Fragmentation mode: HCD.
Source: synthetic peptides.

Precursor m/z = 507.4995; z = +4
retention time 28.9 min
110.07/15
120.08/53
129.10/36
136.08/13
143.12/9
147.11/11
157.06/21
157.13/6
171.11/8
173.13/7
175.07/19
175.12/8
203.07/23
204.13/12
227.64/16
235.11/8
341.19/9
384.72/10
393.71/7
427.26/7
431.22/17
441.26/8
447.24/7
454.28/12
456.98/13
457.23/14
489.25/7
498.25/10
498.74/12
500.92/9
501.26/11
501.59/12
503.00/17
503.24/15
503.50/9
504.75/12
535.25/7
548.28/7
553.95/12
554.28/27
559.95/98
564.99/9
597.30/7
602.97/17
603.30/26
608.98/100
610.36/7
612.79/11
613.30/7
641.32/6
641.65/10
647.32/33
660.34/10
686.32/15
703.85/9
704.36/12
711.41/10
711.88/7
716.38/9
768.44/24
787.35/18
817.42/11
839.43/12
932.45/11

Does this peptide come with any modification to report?
No, nothing to report.

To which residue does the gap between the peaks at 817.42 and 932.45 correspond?
The gap comes to 115.03. The residue that fits is aspartate (D), residue mass 115.03.

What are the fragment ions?
147.11 (y1 +K), 204.13 (y2 +G), 341.19 (y3 +H), 454.28 (y4 +L), 227.64 (y4^2+), 817.42 (y7 +TFD), 932.45 (y8 +D), 535.25 (y9^2+ +H), 839.43 (y14^2+), 559.95 (y14^3+), 608.98 (y15^3+ +F), 456.98 (y15^4+), 647.32 (y16^3+ +D), 203.07 (b2 +SD), 716.38 (b6), 787.35 (b13^2+), 129.10 (y1-H2O), 175.07 (a2), 503.00 (precursor-H2O^4+), 503.24 (precursor-NH3^4+), 110.07 (H immonium), 120.08 (F immonium), 457.23 (y15^4+ isotope)

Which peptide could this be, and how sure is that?
SDFPLRQNHDTFDLHGK
Conf.: 99%